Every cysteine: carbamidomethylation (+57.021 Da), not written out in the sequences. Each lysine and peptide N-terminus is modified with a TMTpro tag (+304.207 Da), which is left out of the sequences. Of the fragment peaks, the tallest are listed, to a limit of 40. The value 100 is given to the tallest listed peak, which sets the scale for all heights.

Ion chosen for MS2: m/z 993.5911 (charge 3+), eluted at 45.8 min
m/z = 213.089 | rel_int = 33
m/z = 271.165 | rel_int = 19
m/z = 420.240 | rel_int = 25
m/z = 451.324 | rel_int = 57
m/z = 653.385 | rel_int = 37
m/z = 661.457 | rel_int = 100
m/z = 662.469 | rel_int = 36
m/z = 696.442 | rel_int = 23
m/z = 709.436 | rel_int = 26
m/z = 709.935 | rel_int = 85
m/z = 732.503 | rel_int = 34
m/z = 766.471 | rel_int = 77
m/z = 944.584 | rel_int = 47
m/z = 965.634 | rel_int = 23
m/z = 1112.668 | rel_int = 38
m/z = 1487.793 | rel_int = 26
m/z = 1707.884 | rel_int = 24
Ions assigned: 451.324 is y1; 661.457 is y3; 732.503 is y4; 944.584 is y6; 1112.668 is y8; 420.240 is b1; 965.634 is b3; 653.385 is b6 2+; 709.935 is b7 2+; 766.471 is b8 2+; 213.089 is int. PD
Potential peptides: {"DLKPENLLYATPAPDAPLK": 0.99}
Error: +6.9 ppm | Bonds covered: 10 of 18 | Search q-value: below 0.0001 | Source protein: Calcium/calmodulin-dependent protein kinase type IV (Camk4, P08414) | Protein positions: 160-178 | Stretches of unproven order: L2-K3, P4-N6, Y9-T11, P12-A13, P14-D15, P17-L18

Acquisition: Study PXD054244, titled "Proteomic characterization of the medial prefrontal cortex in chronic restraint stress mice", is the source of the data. The material is from Mus musculus. Sample details: material: medial prefrontal cortex. Cleavage enzyme: trypsin. Spectra from Orbitrap Fusion Lumos.